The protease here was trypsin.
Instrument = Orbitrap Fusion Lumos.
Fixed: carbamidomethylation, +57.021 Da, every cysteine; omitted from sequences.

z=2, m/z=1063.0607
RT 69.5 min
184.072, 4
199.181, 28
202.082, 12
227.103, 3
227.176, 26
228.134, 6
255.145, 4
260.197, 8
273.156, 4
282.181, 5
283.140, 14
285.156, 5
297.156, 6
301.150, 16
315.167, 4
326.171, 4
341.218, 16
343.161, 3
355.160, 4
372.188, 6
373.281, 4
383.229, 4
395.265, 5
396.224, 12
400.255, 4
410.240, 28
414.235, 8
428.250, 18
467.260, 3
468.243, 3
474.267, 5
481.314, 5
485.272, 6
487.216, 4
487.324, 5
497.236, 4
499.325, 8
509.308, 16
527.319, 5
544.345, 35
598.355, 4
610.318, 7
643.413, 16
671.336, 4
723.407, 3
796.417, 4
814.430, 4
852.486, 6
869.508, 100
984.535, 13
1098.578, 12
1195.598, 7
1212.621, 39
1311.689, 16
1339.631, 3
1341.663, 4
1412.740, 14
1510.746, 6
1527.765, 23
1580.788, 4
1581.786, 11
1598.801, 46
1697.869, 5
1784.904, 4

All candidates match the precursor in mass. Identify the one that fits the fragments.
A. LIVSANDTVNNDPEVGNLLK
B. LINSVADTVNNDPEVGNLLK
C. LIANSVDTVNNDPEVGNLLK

B, namely LINSVADTVNNDPEVGNLLK.

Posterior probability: 99%
Ion assignments: [(184.072, "internal NS-18"), (199.181, "a2"), (202.082, "internal NS"), (227.103, "internal PE"), (227.176, "b2"), (228.134, "internal IN"), (260.197, "y2"), (283.140, "internal NSV-18"), (285.156, "internal GNL"), (297.156, "internal INS-18"), (301.150, "internal NSV"), (315.167, "internal INS"), (326.171, "internal PEV"), (341.218, "b3"), (372.188, "internal NSVA"), (373.281, "y3"), (400.255, "a4"), (410.240, "b4-18"), (414.235, "internal INSV"), (428.250, "b4"), (487.324, "y4"), (497.236, "internal PEVGN"), (499.325, "a5"), (509.308, "b5-18"), (527.319, "b5"), (544.345, "y5"), (598.355, "b6"), (610.318, "internal PEVGNL"), (643.413, "y6"), (796.417, "b8-18"), (814.430, "b8"), (852.486, "y8-17"), (869.508, "y8"), (984.535, "y9"), (1098.578, "y10"), (1195.598, "y11-17"), (1212.621, "y11"), (1311.689, "y12"), (1412.740, "y13"), (1510.746, "y14-17"), (1527.765, "y14"), (1580.788, "y15-18"), (1581.786, "b15"), (1598.801, "y15"), (1697.869, "y16"), (1784.904, "y17")]